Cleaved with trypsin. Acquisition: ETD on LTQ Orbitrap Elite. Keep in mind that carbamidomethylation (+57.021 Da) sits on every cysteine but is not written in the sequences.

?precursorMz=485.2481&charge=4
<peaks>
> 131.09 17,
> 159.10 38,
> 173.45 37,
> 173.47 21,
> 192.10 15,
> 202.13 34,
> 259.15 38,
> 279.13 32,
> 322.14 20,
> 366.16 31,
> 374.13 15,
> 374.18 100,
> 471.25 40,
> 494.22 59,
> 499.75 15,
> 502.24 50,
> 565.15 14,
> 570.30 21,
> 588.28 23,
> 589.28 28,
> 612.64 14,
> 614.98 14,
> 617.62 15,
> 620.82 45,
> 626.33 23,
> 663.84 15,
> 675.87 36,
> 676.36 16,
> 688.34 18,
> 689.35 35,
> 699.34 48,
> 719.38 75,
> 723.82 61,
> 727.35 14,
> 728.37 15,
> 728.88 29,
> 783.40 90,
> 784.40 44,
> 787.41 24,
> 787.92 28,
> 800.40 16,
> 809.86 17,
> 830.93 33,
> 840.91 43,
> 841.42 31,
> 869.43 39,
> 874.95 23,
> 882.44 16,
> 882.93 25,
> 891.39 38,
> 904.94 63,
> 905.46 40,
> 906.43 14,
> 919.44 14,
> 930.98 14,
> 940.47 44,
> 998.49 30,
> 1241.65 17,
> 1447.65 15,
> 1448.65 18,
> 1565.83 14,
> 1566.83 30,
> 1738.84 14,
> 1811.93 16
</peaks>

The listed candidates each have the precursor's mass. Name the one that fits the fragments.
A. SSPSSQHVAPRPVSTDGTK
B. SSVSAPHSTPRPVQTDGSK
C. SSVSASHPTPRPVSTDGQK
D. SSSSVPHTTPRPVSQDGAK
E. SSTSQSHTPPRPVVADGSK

Answer: D
Counting the matched c and z ions gives 3 for A, 3 for B, 5 for C, 28 for D and 3 for E.

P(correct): 0.99
Interpreted peaks:
- 131.09: z1
- 192.10: c2
- 202.13: z2
- 259.15: z3
- 279.13: c3
- 366.16: c4
- 374.18: z4
- 471.25: z9++
- 499.75: c10++
- 502.24: z5
- 570.30: z11++
- 589.28: z6
- 620.82: z12++
- 626.33: c12++
- 675.87: c13++
- 688.34: z7
- 689.35: z13++
- 699.34: c7
- 719.38: c14++
- 783.40: c15++
- 787.41: z15++
- 800.40: c8
- 830.93: z16++
- 840.91: c16++
- 869.43: c17++
- 904.94: c18++
- 998.49: c10
- 1241.65: z12+H
- 1565.83: c15